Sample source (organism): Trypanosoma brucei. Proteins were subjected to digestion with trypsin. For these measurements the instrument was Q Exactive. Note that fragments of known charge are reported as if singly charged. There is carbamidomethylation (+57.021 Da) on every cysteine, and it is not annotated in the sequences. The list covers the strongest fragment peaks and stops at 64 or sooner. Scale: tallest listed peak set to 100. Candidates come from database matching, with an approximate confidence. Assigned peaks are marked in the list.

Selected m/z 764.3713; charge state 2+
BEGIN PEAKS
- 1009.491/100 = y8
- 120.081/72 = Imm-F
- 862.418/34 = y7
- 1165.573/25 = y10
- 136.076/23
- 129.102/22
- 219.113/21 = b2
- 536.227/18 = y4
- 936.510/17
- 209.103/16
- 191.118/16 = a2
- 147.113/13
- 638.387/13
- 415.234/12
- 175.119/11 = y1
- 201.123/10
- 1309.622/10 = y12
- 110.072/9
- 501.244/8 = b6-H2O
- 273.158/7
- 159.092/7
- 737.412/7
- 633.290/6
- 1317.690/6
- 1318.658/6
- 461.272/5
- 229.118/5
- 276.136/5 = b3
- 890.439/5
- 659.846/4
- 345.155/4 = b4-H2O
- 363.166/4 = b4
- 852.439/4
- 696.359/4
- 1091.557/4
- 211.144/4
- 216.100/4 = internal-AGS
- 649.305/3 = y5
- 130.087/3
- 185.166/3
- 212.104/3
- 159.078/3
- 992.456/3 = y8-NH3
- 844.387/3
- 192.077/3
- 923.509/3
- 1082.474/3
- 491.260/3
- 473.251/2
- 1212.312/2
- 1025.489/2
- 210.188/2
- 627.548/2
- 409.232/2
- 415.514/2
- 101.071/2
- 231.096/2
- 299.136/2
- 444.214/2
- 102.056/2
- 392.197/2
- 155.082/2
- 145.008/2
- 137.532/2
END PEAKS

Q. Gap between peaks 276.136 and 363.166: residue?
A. Gap 87.030: serine (S), residue mass 87.032.

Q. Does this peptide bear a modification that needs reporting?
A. Nope.

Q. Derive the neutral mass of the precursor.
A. The value is 1526.728 Da, the product of (m/z − 1.00728) and 2.

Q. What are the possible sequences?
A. {"FAGSGVFVNINCSR": "high, 99%"}

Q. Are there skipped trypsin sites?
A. Zero.